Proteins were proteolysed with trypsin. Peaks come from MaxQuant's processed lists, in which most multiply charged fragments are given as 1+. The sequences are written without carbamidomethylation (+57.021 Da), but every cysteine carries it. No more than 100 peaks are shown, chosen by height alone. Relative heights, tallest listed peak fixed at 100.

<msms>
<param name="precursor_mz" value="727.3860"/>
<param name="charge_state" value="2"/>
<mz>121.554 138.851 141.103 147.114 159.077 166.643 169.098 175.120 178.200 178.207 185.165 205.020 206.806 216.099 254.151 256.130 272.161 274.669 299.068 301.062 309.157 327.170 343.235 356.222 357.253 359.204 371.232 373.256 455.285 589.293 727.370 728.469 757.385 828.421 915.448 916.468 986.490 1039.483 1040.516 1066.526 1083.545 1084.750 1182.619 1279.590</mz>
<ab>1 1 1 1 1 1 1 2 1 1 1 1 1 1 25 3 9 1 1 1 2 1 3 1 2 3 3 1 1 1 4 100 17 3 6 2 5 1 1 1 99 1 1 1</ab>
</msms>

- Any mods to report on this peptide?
  Modifications to report: none.

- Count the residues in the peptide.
  Length: 15 residues.

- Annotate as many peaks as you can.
  175.120 (y1) | 359.204 (y3) | 589.293 (y5) | 757.385 (y7) | 828.421 (y8) | 915.448 (y9) | 986.490 (y10) | 1083.545 (y11) | 1182.619 (y12) | 159.077 (b2) | 272.161 (b3) | 371.232 (b4) | 1066.526 (y11-NH3) | 254.151 (b3-H2O) | 343.235 (a4) | 141.103 (internal-PA-CO) | 169.098 (internal-PA) | 256.130 (internal-PAS)

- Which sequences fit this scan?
    GTIVPASAPATEPSR, confident, 99%

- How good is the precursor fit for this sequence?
  Calculated m/z 727.3859 implies an error of +0.1 ppm.

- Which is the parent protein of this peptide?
  Uncharacterized protein LOC113494605 (LOC113494605, A0A7E5VKK3, Trichoplusia ni), residues 163 to 177.